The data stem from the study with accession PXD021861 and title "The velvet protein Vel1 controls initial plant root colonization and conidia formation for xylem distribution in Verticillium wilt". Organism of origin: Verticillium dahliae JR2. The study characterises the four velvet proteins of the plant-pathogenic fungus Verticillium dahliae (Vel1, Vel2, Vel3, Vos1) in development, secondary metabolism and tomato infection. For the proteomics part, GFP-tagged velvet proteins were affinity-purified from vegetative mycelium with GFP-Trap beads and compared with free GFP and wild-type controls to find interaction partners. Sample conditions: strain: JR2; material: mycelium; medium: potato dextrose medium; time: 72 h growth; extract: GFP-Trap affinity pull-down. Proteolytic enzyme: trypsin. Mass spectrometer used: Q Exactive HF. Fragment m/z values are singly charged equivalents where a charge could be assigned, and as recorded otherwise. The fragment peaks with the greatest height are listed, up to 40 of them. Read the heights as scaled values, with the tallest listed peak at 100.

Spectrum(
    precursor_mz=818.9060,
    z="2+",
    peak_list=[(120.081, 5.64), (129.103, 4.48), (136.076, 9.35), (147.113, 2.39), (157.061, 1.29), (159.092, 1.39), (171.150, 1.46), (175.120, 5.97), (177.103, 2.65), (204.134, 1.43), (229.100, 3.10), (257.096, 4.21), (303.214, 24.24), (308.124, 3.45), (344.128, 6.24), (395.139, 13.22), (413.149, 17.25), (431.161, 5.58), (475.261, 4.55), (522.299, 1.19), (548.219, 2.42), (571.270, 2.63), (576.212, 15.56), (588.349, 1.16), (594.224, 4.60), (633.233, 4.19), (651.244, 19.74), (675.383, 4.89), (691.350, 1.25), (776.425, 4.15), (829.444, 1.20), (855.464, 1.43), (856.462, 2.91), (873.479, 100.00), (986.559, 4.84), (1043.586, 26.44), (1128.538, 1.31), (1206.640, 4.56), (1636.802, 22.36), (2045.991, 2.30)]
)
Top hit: C[+39.9949]ISSYGLPTSLGDKR
Match confidence: likely, 75%
Neutral mass: 1635.797 Da
What each peak is: 136.076 (imm. Y); 175.120 (y1); 229.100 (a2); 257.096 (b2); 303.214 (y2); 308.124 (internal-SYG); 344.128 (b3); 413.149 (b4-H2O); 431.161 (b4); 475.261 (y4); 522.299 (y10 2+); 571.270 (internal-PTSLGD); 576.212 (b5-H2O); 588.349 (y5); 594.224 (b5); 633.233 (b6-H2O); 651.244 (b6); 675.383 (y6); 776.425 (y7); 855.464 (y8-H2O); 856.462 (y8-NH3); 873.479 (y8); 986.559 (y9); 1043.586 (y10); 1206.640 (y11); 1636.802 (prec)